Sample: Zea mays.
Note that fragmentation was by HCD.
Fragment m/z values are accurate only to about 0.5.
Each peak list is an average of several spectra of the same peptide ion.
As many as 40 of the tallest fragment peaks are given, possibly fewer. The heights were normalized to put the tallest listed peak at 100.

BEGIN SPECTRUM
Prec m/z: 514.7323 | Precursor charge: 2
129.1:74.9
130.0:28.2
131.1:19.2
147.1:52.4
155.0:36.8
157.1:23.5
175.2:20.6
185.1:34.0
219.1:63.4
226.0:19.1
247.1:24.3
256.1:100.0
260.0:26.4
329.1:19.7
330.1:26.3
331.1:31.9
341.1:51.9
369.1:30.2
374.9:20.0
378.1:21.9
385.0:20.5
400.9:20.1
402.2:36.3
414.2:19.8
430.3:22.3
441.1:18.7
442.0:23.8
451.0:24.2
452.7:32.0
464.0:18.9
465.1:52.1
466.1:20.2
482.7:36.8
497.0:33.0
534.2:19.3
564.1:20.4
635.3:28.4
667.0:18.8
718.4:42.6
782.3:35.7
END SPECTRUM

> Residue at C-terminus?
Lysine (K).

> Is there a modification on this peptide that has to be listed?
Yes, this peptide carries oxidation on M1, oxidation on M3 and carbamidomethylation on C7.

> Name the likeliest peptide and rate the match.
1) M(ox)VM(ox)AVSC(cam)AK 0.99

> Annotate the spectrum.
y1-H2O (129.1) | y1 (147.1) | a2 (219.1) | b2 (247.1) | y3 (378.1) | y8++ (441.1) | y4 (465.1) | y4 isotope (466.1) | b5 or y5 (564.1) | y6 (635.3) | y7 (782.3)